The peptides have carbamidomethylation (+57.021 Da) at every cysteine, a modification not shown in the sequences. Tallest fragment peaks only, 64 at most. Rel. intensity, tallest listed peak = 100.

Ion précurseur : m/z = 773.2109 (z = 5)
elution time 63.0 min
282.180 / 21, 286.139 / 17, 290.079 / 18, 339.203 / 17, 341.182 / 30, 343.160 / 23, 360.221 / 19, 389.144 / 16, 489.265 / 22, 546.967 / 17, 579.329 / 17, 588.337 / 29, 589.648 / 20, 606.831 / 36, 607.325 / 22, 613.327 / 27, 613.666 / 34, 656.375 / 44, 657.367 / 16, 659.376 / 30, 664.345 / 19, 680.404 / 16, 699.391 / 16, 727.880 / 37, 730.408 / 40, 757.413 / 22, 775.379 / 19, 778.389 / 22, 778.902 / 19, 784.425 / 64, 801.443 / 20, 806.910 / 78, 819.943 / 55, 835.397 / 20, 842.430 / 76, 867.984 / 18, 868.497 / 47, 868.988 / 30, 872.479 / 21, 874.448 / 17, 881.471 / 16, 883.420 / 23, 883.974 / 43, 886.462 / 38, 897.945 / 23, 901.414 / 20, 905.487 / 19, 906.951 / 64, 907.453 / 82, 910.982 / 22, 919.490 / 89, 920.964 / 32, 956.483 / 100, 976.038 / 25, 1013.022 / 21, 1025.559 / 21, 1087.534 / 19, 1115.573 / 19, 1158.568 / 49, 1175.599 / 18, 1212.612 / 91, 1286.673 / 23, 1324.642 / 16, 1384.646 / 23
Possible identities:
#1 SRLDALTESNAKPAIAQAIVEAGLDDPDKAAAAVENVK [0.99]
Elemental formula: C165H277N47O59; Monoisotopic mass: 3861.0120 Da; Intensity explained: 71%; Backbone bonds with an ion: 25 of 37; Protein match: Uncharacterized protein (PTTT1_LOCUS33242, A0A8J9T7E9); Measured neutral mass: 3861.018 Da
Peak annotations: 282.180 is internal PAI | 286.139 is internal GLD | 341.182 is internal PDK | 343.160 is internal VEN | 360.221 is y3 | 489.265 is y4 | 546.967 is b16 3+ | 588.337 is y5 | 589.648 is b17 3+ | 606.831 is y12 2+ | 613.327 is b18 3+ | 613.666 is b18 3+ iso1 | 656.375 is b6 | 659.376 is y6 | 664.345 is y13 2+ | 727.880 is b14 2+ | 730.408 is y7 | 757.413 is b7 | 778.389 is y15 2+ | 784.425 is b15 2+ | 801.443 is y8 | 806.910 is y16 2+ | 819.943 is b16 2+ | 842.430 is y17 2+ | 872.479 is y9 | 883.974 is b17 2+ | 886.462 is b8 | 897.945 is y18-H2O 2+ | 906.951 is y18 2+ | 907.453 is y18 2+ iso1 | 910.982 is b18-NH3 2+ | 919.490 is b18 2+ | 956.483 is y19 2+ | 976.038 is b19 2+ | 1013.022 is y20 2+ | 1025.559 is b20 2+ | 1087.534 is b10 | 1158.568 is b11 | 1286.673 is b12

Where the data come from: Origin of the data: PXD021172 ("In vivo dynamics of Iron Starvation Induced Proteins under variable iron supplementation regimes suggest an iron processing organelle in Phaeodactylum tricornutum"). Sample species: Phaeodactylum tricornutum. Protein digestion was performed with trypsin. Run on Q Exactive Plus.